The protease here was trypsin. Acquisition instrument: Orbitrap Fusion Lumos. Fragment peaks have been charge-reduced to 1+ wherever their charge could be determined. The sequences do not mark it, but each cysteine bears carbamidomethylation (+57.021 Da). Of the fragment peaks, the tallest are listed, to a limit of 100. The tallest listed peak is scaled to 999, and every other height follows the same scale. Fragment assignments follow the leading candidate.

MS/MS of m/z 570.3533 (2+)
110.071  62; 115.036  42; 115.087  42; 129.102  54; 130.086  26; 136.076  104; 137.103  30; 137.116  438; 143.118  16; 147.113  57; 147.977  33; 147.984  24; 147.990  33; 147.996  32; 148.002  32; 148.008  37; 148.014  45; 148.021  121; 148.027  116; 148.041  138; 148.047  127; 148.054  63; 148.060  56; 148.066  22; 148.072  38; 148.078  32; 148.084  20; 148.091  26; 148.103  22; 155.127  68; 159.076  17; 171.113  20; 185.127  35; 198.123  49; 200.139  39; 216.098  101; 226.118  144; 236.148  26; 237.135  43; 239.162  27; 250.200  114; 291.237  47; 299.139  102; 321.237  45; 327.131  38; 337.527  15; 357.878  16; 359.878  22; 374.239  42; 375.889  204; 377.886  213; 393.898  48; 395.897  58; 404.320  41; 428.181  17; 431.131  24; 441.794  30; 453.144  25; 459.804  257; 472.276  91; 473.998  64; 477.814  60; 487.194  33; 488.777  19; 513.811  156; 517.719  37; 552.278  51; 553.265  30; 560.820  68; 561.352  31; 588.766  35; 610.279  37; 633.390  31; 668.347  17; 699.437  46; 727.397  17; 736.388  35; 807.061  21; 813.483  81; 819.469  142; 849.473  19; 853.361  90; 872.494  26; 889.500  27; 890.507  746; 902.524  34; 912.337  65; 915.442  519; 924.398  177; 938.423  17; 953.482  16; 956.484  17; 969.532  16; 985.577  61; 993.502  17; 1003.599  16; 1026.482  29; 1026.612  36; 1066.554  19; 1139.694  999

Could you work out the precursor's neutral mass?
1138.692 Da [(m/z − 1.00728) × 2].

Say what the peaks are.
155.127 -> y1; 291.237 -> y2; 404.320 -> y3; 633.390 -> y5; 819.469 -> y6; 890.507 -> y7; 1026.612 -> y8; 513.811 -> y8++; 250.200 -> b2; 321.237 -> b3; 736.388 -> b6; 849.473 -> b7; 985.577 -> b8; 137.116 -> y1-H2O; 872.494 -> y7-H2O; 561.352 -> precursor-H2O++; 1139.694 -> precursor; 487.194 -> int AWND

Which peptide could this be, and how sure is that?
LK(+8)AWNDIK(+8)K(+8), probability 0.99

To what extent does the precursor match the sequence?
Computed m/z 570.3535, giving -0.4 ppm error.